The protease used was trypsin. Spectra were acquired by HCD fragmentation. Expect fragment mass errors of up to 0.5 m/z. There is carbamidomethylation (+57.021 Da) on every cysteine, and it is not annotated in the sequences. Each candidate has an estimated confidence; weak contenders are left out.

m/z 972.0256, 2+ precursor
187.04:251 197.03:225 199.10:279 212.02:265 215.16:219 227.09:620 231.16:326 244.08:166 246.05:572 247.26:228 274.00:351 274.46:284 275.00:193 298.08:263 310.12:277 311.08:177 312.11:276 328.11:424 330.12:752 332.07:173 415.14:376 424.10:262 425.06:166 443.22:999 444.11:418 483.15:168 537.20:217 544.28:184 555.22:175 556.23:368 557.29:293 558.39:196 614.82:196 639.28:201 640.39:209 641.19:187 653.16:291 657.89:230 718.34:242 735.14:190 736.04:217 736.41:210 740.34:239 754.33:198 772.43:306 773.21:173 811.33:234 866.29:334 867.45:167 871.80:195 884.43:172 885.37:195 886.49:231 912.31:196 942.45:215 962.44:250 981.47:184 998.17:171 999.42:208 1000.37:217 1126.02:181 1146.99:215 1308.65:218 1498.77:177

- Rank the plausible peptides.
    ITDLITDLNPETILCLV 99%

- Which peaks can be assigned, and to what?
  187.04 → a2
197.03 → b2-H2O
215.16 → b2
231.16 → y2
312.11 → b3-H2O
330.12 → b3
443.22 → b4
556.23 → b5
639.28 → b6-H2O
718.34 → y6
754.33 → b7-H2O
772.43 → b7
885.37 → b8
981.47 → b9-H2O
999.42 → b9
1308.65 → b12-H2O

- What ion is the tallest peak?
  The signal at m/z 443.22 is annotated b4: the first 4 residues (ITDL), charge 1+.

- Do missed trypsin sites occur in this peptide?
  Missed cleavages: none.

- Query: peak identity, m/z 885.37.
  That's b8 at m/z 885.37, in other words the first 8 residues (ITDLITDL), charge 1+.

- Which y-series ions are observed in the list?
  y2 and y6.